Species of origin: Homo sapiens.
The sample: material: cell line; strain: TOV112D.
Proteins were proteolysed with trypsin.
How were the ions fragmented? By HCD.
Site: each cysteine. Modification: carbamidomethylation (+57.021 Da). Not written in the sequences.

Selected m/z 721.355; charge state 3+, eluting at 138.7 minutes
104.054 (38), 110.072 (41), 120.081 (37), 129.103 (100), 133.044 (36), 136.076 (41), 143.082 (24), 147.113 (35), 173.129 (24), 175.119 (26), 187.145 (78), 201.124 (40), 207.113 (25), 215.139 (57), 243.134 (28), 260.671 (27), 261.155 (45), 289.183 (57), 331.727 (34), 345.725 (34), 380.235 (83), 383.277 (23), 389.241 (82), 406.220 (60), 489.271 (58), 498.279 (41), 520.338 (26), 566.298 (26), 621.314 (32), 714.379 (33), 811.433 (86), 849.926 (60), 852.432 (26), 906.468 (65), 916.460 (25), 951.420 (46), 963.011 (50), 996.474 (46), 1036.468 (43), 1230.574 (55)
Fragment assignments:
y1-H2O 129.10
b7-H2O^2+ 380.24
b7^2+ 389.24
b9-H2O^2+ 489.27
b5^2+ 289.18
y2 261.16
y9 1036.47
imm(H) 110.07
b9^2+ 498.28
imm(M) 104.05
y1 147.11
b6^2+ 345.73
b11^2+ 621.31
b4^2+ 260.67
b4 520.34
b3 383.28
Proposed sequence: RLIHGLSMSMDSEEAMINK - 99%
Modified residues: none | Matched intensity: 43% | Protein: Cullin-2 (CUL2, Q13617) | Residues: 442-460 | Protein's organism: Homo sapiens | Measured neutral mass: 2161.043 Da | Order not shown by the fragments: R1-I3, M8-S9, S12-I17